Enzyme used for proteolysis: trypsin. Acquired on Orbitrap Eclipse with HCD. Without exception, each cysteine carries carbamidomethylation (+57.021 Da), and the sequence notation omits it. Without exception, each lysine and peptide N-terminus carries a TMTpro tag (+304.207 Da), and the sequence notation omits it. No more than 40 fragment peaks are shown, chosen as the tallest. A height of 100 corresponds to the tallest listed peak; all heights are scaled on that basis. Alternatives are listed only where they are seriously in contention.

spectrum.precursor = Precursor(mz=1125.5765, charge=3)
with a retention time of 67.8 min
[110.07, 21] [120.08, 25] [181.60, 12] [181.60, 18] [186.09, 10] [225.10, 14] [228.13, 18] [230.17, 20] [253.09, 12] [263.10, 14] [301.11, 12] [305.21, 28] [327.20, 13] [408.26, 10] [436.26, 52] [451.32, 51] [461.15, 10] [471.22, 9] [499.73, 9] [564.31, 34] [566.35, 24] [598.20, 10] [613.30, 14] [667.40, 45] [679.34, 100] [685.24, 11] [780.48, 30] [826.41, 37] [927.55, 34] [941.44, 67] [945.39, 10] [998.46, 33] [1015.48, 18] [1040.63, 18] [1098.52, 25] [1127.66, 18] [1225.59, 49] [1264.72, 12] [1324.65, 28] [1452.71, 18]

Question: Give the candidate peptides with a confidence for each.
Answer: MQDFDGQVVQVVCGQDHSLFLTDK
Estimated confidence: near certain

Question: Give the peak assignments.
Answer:
ion	m/z
imm H	110.07
imm F	120.08
GQ internal	186.09
HS internal	225.10
QV internal	228.13
DH internal	253.09
DF internal	263.10
DGQ internal	301.11
cleaved tag	305.21
QVV internal	327.20
a1	408.26
b1	436.26
y1	451.32
CGQD internal	461.15
b2	564.31
y2	566.35
y3	667.40
b3	679.34
y4	780.48
b4	826.41
y5	927.55
b5	941.44
b6	998.46
y6	1040.63
y7	1127.66
b8	1225.59
y8	1264.72
b9	1324.65
b10	1452.71

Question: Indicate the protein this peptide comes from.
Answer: RCC1-like G exchanging factor-like protein (Rcc1l, Q9CYF5), residues 222 to 245.

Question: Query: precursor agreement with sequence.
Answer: Calculated m/z: 1125.5717; error: +4.3 ppm.

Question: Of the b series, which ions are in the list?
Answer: b1, b2, b3, b4, b5, b6, b8, b9 and b10.